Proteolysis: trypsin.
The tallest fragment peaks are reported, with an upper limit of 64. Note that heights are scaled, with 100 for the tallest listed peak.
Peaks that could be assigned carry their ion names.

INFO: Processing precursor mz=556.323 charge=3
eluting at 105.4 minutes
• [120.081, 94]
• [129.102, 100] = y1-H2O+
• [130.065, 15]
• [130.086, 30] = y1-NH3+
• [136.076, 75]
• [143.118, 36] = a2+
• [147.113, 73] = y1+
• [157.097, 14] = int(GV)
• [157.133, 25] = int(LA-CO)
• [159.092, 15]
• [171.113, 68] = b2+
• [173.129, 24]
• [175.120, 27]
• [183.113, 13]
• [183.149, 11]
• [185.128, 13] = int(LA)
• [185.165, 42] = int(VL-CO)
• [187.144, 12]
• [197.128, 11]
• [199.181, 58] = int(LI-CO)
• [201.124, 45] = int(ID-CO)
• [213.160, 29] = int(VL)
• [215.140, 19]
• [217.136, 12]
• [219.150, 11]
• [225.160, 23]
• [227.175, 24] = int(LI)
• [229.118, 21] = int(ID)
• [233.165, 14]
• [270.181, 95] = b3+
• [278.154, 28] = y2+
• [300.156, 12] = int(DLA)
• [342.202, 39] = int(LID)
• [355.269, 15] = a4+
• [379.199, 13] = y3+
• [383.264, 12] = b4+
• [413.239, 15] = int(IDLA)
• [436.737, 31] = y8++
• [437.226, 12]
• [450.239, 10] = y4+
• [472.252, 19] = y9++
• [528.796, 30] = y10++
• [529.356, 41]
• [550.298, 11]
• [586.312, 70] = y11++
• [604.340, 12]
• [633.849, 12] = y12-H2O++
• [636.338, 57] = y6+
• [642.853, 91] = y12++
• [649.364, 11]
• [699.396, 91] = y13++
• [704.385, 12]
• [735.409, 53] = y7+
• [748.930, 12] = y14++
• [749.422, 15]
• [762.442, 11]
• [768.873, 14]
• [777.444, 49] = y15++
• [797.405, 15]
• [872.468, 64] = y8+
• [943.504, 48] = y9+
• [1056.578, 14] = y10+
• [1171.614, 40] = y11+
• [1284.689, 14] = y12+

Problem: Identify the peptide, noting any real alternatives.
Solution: LGVLIDLAHVSVATMK, probability 0.99